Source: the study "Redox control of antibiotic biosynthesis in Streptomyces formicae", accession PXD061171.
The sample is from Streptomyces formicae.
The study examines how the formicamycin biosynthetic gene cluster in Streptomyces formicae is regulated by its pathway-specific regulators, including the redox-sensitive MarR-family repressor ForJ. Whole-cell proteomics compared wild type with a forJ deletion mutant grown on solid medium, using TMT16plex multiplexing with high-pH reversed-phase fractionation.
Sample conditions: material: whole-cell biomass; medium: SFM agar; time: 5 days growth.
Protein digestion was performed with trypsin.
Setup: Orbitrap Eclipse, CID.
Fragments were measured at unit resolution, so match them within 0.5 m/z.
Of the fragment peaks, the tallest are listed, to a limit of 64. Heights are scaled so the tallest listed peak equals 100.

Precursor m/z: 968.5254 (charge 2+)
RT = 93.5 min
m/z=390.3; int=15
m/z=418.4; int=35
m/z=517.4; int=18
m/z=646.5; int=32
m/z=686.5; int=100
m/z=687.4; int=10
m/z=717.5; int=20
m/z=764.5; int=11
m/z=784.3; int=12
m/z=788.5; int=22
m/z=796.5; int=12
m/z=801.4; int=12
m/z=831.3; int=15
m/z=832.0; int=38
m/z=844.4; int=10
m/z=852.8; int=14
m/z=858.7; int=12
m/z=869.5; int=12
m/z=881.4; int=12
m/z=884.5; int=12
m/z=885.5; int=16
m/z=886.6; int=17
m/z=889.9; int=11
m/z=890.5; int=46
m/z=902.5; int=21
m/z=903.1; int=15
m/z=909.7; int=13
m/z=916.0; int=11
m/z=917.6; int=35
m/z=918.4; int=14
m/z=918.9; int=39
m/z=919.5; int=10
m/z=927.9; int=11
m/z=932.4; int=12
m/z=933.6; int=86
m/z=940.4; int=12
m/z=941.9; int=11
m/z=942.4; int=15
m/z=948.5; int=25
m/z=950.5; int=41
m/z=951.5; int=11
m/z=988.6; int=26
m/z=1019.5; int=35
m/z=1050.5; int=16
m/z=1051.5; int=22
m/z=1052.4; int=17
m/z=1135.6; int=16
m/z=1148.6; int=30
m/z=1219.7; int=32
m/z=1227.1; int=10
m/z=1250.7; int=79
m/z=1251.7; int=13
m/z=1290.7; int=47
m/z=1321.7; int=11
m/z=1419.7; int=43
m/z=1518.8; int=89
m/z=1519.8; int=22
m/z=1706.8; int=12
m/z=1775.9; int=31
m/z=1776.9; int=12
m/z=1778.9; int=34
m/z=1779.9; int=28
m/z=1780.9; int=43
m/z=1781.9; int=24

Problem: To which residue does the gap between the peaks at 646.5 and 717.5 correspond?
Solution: They sit 71.0 apart, and that matches alanine (A) (residue mass 71.0).

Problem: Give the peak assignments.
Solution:
  686.5 y7
  801.4 y8 +D
  948.5 y9 +F
  1019.5 y10 +A
  1148.6 y11 +E
  1219.7 y12 +A
  1290.7 y13 +A
  1419.7 y14 +E
  1518.8 y15 +V
  418.4 b1 +(tmtpro)-I
  517.4 b2 +V
  646.5 b3 +E
  717.5 b4 +A
  788.5 b5 +A
  917.6 b6 +E
  988.6 b7 +A
  1135.6 b8 +F
  1250.7 b9 +D
  1321.7 b10 +A
  784.3 y8-NH3
  390.3 a1
  687.4 y7 isotope
  918.4 b6 isotope
  1251.7 b9 isotope
  1519.8 y15 isotope

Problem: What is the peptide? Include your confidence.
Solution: (tmtpro)-IVEAAEAFDAGAQALR
ID confidence: 99%

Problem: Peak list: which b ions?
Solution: b1, b2, b3, b4, b5, b6, b7, b8, b9 and b10.